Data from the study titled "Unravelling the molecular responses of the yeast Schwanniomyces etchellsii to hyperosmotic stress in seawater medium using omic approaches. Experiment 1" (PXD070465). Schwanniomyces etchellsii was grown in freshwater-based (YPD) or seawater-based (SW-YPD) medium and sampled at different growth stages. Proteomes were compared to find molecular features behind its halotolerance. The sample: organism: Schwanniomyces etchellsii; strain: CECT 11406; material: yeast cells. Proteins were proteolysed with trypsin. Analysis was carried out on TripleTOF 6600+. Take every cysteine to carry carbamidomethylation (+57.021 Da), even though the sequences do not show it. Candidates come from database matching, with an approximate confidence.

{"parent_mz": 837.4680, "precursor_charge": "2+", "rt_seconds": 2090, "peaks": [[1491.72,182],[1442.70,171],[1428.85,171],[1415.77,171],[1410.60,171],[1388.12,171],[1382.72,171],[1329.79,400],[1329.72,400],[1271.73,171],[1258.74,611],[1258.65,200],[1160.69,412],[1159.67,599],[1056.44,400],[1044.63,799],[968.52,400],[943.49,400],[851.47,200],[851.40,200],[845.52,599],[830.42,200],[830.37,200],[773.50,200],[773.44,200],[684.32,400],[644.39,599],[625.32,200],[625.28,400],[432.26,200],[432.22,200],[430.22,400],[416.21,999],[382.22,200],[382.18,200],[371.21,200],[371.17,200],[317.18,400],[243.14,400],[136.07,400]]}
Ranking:
* STGVAVDSLISGLDVIK: 0.90
Chemical formula: C73H128N18O26
Precursor mass error: -2.0 ppm
Explained intensity: 33%
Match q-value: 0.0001
Measured neutral mass: 1672.921 Da
Order not shown by the fragments: S1-G3, V4-A5, S8-L9, G12-K17
Interpreted peaks: 416.21 -> b5 | 644.39 -> y6 | 830.42 -> b9 | 943.49 -> b10 | 1044.63 -> y10 | 1159.67 -> y11 | 1258.74 -> y12 | 1428.85 -> y14